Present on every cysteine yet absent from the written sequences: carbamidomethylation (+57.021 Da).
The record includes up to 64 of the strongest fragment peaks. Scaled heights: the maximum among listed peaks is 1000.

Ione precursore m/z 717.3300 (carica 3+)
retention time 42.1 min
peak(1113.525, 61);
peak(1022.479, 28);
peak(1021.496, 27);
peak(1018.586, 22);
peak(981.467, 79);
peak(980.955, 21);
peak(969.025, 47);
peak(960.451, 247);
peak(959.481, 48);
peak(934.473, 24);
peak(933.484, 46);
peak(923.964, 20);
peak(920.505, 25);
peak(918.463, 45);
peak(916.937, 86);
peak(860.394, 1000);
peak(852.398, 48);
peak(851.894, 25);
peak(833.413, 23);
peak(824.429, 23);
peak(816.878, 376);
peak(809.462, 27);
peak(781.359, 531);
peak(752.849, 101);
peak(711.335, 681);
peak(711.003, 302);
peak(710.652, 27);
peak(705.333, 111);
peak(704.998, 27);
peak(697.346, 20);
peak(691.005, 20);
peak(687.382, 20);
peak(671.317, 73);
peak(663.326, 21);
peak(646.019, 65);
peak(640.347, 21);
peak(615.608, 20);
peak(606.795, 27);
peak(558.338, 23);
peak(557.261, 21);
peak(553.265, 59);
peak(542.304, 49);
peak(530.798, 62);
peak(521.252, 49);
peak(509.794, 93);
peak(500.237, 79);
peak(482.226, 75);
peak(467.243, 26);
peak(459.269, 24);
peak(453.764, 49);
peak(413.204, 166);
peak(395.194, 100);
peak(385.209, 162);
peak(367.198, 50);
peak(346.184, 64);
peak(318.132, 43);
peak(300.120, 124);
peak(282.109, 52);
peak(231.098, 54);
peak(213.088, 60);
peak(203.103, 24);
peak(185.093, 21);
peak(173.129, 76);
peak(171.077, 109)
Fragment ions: 346.184 y_4; 459.269 y_5 +L; 558.338 y_6 +V; 687.382 y_7 +E; 1113.525 y_10 +CQ(deam)H; 557.261 y_10^2; 606.795 y_11^2 +V; 671.317 y_12^2 +E; 752.849 y_13^2 +Y; 781.359 y_14^2 +G; 816.878 y_15^2 +A; 860.394 y_16^2 +S; 916.937 y_17^2 +I; 960.451 y_18^2 +S; 231.098 b_2 +ET; 318.132 b_3 +S; 213.088 b_2-H2O; 300.120 b_3-H2O; 413.204 b_4-H2O; 500.237 b_5-H2O; 203.103 a_2; 711.335 prec-H2O^3
Sequence: ETSISAGYEVCQ(deam)HEVLGGGR - secure, 99%
Mods: deamidation on Q12
Mass error: -3.0 ppm
Matched intensity: 63%
Bond coverage: 13 of 19
From protein: Myosin light chain kinase 3 (MYLK3, Q32MK0)
Protein positions: 506-525
Species: Homo sapiens
Precursor neutral mass: 2148.968 Da
Order not fixed by the main ion series: E1-T2, C11-H13, G17-R20

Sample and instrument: Source organism: Homo sapiens. Cleaved with trypsin. The peptide ions were fragmented by HCD.